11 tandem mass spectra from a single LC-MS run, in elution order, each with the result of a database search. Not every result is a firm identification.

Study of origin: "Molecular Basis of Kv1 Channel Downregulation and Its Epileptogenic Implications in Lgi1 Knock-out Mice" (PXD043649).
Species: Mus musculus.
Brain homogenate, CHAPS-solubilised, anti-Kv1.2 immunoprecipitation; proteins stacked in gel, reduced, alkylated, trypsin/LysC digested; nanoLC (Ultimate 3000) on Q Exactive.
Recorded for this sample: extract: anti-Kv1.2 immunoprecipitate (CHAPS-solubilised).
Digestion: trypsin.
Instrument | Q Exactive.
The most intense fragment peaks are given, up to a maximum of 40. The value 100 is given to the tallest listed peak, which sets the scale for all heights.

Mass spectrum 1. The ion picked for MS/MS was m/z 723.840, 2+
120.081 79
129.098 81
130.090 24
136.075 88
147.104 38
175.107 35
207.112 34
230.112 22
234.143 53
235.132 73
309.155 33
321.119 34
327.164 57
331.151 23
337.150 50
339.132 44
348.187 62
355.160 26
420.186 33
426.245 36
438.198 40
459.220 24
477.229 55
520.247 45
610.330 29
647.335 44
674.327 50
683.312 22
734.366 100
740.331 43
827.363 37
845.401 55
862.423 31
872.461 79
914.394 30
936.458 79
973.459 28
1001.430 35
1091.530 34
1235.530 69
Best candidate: none found

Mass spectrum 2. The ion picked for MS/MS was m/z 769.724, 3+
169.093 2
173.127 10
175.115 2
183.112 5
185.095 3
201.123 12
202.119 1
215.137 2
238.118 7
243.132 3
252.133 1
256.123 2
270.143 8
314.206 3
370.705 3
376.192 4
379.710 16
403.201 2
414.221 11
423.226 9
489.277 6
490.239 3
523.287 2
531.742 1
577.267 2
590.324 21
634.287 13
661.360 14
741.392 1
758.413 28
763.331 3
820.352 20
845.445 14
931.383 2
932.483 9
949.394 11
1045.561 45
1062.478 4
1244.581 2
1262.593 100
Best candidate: unassigned

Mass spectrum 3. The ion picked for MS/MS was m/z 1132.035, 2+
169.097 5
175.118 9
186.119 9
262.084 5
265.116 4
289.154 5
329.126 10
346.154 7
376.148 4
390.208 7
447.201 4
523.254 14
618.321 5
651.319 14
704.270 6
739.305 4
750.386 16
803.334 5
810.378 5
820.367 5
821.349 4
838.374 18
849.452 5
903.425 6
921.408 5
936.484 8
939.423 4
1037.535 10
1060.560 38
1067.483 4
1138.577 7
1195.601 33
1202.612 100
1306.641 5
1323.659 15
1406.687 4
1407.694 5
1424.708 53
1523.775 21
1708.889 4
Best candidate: EYTC[+57.0215]K[+58.0055]VTQGTTSVVQSFNR 75%
Peaks accounted for: y1 (175.118), int(TC[+57.0215]) (262.084), a2 (265.116), b3-H2O (376.148), y5 (651.319), y6 (750.386), b6-H2O (821.349), y7 (849.452), y8 (936.484), y9 (1037.535), y10 (1138.577), y11 (1195.601), y12-NH3 (1306.641), y12 (1323.659), y13-H2O (1406.687), y13-H2O 13C (1407.694), y13 (1424.708), y14 (1523.775)

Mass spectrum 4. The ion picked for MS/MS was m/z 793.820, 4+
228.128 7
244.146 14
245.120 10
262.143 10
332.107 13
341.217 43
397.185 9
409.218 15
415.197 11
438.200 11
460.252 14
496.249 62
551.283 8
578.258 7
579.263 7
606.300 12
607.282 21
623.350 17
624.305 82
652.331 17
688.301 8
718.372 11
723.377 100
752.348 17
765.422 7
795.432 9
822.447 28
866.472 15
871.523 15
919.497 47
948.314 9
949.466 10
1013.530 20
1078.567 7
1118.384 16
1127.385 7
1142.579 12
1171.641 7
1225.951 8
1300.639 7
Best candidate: SDEYNSHDEYTC[+57.0215]QVAQGSGSPVVQSFSR + a calcium ion in place of two protons (+37.947 Da) (site open) 40%
Peaks accounted for: y2-NH3 (245.120), b3 (332.107), y3 (409.218), y8²⁺ (460.252), y4 (496.249), y5-H2O (606.300), y5-NH3 (607.282), y5 (624.305), y6 (723.377), y7 (822.447), y8 (919.497), b20-H2O²⁺ (1118.384)

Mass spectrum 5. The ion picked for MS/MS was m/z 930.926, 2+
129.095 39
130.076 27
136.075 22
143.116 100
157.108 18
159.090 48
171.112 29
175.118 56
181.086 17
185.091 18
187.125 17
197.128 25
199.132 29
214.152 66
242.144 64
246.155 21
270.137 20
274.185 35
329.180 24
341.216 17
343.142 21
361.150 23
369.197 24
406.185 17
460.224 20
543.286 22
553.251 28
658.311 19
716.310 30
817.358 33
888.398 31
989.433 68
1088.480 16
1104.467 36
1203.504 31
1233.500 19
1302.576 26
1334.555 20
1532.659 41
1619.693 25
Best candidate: VTC[+57.0215]VVVDVSEDDPD[+57.0215]VR 70%
Peaks accounted for: y1-H2O (157.108), y1 (175.118), y2 (274.185), b3-H2O (343.142), b3 (361.150), b4 (460.224), y4 (543.286), y5 (658.311), y9 (1088.480), y10 (1203.504), y11 (1302.576)

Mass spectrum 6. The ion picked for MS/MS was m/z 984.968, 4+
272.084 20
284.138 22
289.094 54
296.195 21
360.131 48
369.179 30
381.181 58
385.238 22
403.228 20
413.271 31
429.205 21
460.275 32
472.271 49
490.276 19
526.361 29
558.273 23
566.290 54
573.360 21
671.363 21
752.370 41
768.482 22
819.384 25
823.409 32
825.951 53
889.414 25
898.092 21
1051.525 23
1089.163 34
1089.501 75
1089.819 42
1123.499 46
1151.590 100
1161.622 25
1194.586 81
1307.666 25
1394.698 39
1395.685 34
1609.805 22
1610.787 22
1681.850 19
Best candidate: LLDSLEPPGEPGPSTSIPENDTVDGREEK[+58.0055]PAASDSSGK 30%
Peaks accounted for: b6 (671.363), y9 (819.384), b10 (1051.525), y32³⁺ (1089.501)

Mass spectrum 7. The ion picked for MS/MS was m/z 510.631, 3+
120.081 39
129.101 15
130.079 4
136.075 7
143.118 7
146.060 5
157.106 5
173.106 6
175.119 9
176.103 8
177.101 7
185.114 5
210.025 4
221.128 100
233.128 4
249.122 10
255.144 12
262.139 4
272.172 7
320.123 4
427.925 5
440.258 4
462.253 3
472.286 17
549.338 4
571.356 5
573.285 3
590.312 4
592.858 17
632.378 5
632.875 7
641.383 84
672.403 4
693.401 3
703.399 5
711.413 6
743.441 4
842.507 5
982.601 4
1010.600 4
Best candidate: KIGDLIADATKDLR via the M+1 peak 50%
Peaks accounted for: y1 (175.119), b9-H2O²⁺ (440.258), y5 (632.378), y6 (703.399)

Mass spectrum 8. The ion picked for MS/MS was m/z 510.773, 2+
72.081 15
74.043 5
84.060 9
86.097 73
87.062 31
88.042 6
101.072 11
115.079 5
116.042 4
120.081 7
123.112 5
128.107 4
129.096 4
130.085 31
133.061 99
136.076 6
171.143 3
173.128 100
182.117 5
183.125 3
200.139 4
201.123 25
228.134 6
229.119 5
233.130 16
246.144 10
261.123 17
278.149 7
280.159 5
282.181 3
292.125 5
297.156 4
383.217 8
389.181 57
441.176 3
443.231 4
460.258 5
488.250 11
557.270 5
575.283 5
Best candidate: no reliable match

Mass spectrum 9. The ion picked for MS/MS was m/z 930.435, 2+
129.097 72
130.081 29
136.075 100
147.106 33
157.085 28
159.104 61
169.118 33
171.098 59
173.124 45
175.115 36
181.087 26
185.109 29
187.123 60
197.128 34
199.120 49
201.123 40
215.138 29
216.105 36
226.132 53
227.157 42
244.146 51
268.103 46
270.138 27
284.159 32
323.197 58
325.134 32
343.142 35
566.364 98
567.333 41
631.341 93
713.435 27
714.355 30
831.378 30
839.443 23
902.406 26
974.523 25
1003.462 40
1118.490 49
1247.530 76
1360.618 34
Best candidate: LTSTQYNSHKEYTC[+57.0215]K 25%
Peaks accounted for: imm. Y (136.075), b2-H2O (197.128), b2 (215.138), b3-H2O (284.159)

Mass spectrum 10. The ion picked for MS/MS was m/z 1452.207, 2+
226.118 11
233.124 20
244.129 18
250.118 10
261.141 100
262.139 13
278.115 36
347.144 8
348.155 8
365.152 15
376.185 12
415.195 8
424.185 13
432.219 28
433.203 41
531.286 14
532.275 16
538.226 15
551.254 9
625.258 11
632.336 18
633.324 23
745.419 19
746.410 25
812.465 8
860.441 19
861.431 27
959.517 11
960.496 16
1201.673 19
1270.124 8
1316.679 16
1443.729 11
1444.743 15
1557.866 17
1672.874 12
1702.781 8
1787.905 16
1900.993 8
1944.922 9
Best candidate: NYSPYYNTIDDLKDQIVDLTVGNN[+0.9840]K 85% / NYSPYYNTIDDLKDQIVDLTVGN[+0.9840]NK 10%
These differ only in where the modification sits.
Monoisotopic mass: 2902.3872 Da
From protein: Keratin, type I cytoskeletal 9 (KRT9, P35527)
Residues: 200-224
Organism: Homo sapiens
Order not fixed by the main ion series: N1-Y2, P4-Y5, Y6-T8, Q15-I16, N24-K25
Peaks accounted for (top candidate): y2-H2O (244.129), a2 (250.118), y2 (262.139), b2 (278.115), int(YSP) (348.155), b3 (365.152), y3 (376.185), y4-H2O (415.195), int(PYY) (424.185), y4 (433.203), y5 (532.275), b5 (625.258), y6 (633.324), y7 (746.410), y8 (861.431), y9 (960.496), y22²⁺ (1270.124), y12 (1316.679), y13 (1444.743), y14 (1557.866), y15 (1672.874), b14 (1702.781), y16 (1787.905), y17 (1900.993)

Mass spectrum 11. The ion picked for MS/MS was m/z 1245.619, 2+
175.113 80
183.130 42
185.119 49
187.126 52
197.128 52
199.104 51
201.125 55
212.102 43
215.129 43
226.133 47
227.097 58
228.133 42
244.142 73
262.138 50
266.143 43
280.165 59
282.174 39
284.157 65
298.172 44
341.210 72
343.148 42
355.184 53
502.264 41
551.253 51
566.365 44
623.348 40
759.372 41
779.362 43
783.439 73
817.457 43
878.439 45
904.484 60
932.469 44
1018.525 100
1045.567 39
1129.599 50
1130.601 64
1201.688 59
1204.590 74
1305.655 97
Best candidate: unknown